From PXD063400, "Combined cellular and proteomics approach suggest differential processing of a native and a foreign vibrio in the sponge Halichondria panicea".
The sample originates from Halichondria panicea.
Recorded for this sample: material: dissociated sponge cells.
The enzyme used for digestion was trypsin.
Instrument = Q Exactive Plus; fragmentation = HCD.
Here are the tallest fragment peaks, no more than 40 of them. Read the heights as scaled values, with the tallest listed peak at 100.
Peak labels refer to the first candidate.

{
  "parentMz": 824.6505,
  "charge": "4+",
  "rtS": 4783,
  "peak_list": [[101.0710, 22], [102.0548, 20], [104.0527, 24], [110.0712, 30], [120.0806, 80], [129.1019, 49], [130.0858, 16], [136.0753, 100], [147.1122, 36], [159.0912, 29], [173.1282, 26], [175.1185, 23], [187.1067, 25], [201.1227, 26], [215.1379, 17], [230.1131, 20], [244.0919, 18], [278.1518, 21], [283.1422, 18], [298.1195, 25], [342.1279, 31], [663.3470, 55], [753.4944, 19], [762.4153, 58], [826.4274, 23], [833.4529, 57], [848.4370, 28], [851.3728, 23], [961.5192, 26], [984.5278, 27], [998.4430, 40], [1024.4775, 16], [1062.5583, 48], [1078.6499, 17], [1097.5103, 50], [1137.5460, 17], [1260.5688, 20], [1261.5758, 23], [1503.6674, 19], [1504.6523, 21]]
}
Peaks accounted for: y1 at 147.1122, y2 at 278.1518, y6 at 663.3470, y7 at 762.4153, y8 at 833.4529, y9 at 961.5192, y10 at 1062.5583, b7 at 851.3728, b8 at 998.4430, b9 at 1097.5103, b10 at 1260.5688, b12 at 1503.6674, y1-H2O at 129.1019, y1-NH3 at 130.0858, a2 at 187.1067, internal VT-CO at 173.1282, internal VT at 201.1227, internal TQ at 230.1131, internal NE at 244.0919, Q immonium at 101.0710, E immonium at 102.0548, M immonium at 104.0527, H immonium at 110.0712, F immonium at 120.0806, Y immonium at 136.0753, W immonium at 159.0912, b10 M+1 at 1261.5758
Ranking:
1. VDAQNHWFVYNEPMSVQSVTQAVSNLAMK picked at isotope +2, strong, 85%
2. something unlisted, very weak, 15%
Mods: none; Formula: C145H221N39O45S2; Calculated mass: 3292.5645 Da; Explained intensity: 77%; From protein: Proteasome subunit alpha type (A0A3Q8QFZ6); Neutral mass: 3294.573 Da (M+2 peak); Residues the ladder does not order: V1-W7, N11-E12, P13-V19, S24-A27